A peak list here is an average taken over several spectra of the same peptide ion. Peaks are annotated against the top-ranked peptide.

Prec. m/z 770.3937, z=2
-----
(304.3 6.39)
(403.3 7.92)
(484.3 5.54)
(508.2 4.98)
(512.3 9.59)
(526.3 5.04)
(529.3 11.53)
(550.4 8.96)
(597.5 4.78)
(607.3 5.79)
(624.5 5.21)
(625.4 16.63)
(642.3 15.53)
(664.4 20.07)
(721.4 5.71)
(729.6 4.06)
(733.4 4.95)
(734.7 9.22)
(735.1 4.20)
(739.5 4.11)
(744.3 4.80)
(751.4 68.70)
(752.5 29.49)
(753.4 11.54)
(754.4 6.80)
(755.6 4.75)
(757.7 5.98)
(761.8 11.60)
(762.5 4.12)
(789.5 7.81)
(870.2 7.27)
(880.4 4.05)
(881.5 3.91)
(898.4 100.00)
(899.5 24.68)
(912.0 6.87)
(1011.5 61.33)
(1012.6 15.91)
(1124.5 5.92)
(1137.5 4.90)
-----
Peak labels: 304.3 = y2 | 403.3 = y3 | 512.3 = b5-NH3 | 529.3 = b5 | 550.4 = y4 | 624.5 = b6-H2O | 625.4 = b6-NH3 | 642.3 = b6 | 664.4 = y5 | 733.4 = y6-H2O | 751.4 = y6 | 752.5 = y6 M+1 | 789.5 = b7 | 880.4 = y7-H2O | 898.4 = y7 | 899.5 = y7 M+1 | 1011.5 = y8 | 1012.6 = y8 M+1 | 1124.5 = y9 | 1137.5 = b10
Sequence: VSDNLLFSNFVER - 0.99
PTMs: none; Formula: C69H106N18O22; Theoretical neutral mass: 1538.7729 Da; Matched intensity: 78%; Cleavages seen: 8 of 12; From protein: eIF-2-alpha kinase activator gcn1 (gcn1, Q10105); Protein positions: 580-592

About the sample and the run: Organism: Schizosaccharomyces pombe. MS2 fragmentation method: CID. The fragment scans are low resolution (about ±0.5 m/z).